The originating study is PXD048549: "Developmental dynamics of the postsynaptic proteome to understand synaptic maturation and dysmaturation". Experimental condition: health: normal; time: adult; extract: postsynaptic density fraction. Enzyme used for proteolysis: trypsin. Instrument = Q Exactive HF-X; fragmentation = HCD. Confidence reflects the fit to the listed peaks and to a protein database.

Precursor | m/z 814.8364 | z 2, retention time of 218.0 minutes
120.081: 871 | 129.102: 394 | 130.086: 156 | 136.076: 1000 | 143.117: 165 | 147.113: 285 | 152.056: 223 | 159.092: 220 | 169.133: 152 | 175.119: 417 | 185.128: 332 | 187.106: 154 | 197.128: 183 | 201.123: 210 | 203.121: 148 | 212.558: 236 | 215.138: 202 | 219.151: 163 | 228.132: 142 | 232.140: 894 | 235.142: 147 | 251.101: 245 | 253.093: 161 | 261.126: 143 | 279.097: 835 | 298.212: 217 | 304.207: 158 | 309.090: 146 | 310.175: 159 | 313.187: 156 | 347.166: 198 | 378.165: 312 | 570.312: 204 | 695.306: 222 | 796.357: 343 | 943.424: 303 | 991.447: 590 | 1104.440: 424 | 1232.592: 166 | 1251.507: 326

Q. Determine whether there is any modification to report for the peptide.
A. Yes, the peptide has carboxymethylation on C5 and deamidation on N11.

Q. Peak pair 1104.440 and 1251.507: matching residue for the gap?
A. The distance between the peaks is 147.067, which fits the residue mass of phenylalanine (F), 147.068.

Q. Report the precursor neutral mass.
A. A neutral mass of 1627.658 Da follows from (m/z − 1.00728) × 2.

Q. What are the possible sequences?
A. YDVFC[Carboxymethyl]FTSNFN[Deamidated]GR 99%

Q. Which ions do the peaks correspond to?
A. 120.081 = immonium F | 136.076 = immonium Y | 175.119 = y1 | 232.140 = y2 | 251.101 = a2 | 279.097 = b2 | 309.090 = int. FC[Carboxymethyl] | 347.166 = y3 | 378.165 = b3 | 695.306 = y6 | 796.357 = y7 | 943.424 = y8 | 1104.440 = y9 | 1251.507 = y10

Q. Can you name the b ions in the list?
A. b2 and b3.

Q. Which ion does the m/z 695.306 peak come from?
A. The ion observed at m/z 695.306 is y6. It represents the last 6 residues (SNFNGR), charge 1+.

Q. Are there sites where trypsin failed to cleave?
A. Zero missed sites.